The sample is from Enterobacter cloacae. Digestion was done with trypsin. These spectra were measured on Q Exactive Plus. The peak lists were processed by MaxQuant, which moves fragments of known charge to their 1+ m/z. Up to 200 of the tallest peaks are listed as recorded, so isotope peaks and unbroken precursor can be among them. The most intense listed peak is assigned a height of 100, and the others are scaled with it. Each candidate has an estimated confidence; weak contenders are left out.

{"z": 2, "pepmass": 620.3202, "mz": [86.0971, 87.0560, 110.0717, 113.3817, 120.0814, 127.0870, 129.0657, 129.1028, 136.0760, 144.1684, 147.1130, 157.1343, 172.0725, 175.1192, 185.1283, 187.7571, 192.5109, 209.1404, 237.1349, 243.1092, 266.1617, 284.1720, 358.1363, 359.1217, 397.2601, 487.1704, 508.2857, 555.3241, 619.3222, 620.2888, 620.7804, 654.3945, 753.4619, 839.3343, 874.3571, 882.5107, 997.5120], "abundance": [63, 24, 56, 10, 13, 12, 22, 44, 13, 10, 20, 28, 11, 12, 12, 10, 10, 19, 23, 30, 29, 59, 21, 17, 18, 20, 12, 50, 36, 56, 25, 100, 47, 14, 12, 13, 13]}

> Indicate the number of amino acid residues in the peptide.
Length: 12 residues.

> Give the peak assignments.
y1 147.11 | y2 284.17 | y3 397.26 | y5 555.32 | y6 654.39 | y7 753.46 | y8 882.51 | b2 129.07 | b3 243.11 | b4 358.14 | y1-H2O 129.10 | y2-H2O 266.16 | int(AI-CO) 157.13 | int(GN) 172.07 | int(AI) 185.13 | int(NDE) 359.12 | imm. L/I 86.10 | imm. N 87.06 | imm. H 110.07

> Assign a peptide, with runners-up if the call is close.
- AGNDEVVSAIHK: 99%

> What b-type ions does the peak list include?
b2, b3 and b4.

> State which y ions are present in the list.
y1, y2, y3, y5, y6, y7 and y8.